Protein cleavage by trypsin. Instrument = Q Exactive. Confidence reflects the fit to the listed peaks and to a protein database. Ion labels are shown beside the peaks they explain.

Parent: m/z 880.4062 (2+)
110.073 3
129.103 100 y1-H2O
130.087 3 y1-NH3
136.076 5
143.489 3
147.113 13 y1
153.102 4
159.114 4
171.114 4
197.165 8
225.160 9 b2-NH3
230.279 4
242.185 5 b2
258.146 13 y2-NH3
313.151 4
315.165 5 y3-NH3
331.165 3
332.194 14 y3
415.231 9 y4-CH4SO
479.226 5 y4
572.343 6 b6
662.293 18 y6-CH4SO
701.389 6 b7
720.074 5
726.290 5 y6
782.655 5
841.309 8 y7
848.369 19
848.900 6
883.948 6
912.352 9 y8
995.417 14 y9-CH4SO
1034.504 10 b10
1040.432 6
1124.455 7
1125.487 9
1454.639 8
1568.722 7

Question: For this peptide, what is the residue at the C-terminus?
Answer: That is lysine (K).

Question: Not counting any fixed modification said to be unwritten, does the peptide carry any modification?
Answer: Yes, specifically carbamidomethylation on C12 and oxidation on M13.

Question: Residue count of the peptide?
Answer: Residues: 16.

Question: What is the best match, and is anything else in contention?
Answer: KLGSSVEFADSC[+57.0215]M[+15.9949]GQK
Reliability: 99%

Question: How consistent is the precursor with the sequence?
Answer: m/z calculated: 880.4031. Resulting error: +3.5 ppm.

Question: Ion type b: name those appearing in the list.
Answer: b2, b6, b7 and b10.